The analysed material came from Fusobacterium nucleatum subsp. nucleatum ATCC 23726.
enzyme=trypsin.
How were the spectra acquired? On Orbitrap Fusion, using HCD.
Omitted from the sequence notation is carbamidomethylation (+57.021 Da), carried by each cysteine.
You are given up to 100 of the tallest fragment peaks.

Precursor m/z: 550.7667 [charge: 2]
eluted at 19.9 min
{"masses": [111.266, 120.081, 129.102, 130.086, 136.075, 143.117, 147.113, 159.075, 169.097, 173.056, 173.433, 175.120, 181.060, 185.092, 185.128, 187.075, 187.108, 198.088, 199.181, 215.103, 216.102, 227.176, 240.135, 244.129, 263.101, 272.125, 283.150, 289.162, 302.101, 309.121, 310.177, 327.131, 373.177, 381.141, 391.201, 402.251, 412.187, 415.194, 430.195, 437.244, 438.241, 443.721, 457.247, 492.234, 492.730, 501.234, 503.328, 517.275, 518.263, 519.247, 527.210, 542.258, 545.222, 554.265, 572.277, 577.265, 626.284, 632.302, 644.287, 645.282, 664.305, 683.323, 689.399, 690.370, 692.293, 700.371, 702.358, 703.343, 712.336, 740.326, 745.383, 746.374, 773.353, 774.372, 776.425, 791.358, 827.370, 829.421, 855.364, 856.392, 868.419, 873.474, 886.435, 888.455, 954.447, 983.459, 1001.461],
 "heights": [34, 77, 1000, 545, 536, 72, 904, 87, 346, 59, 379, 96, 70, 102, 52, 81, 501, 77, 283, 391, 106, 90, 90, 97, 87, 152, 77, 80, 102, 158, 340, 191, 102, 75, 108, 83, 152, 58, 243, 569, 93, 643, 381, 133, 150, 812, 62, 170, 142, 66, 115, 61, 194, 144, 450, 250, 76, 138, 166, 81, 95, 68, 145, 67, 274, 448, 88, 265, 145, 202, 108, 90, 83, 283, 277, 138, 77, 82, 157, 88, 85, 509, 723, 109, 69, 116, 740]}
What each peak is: 120.081 F immonium, 129.102 y1-H2O, 130.086 y1-NH3, 136.075 Y immonium, 147.113 y1, 173.056 int DG, 187.108 a2, 215.103 b2, 244.129 a3, 263.101 int DF, 272.125 b3, 302.101 int DGE, 310.177 y2, 391.201 int KDF, 430.195 int DGEK, 443.721 y7++, 457.247 y3, 492.234 y8-H2O++, 501.234 y8++, 542.258 p-NH3++, 554.265 y4-H2O, 572.277 y4, 626.284 b6-H2O, 644.287 b6, 700.371 y5, 773.353 b7-H2O, 791.358 b7, 829.421 y6, 868.419 y7-H2O, 886.435 y7, 983.459 y8-H2O, 1001.461 y8
Call: VDGEKDFYK (99%)
PTMs: none
Molecular formula: C50H73N11O17
Theoretical neutral mass: 1099.5186 Da
Intensity explained: 56%
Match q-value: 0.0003
Protein: Histidine--tRNA ligase (hisS, Q8RGJ5)
Position in protein: 211-219
Organism: Fusobacterium nucleatum
Precursor neutral mass: 1099.519 Da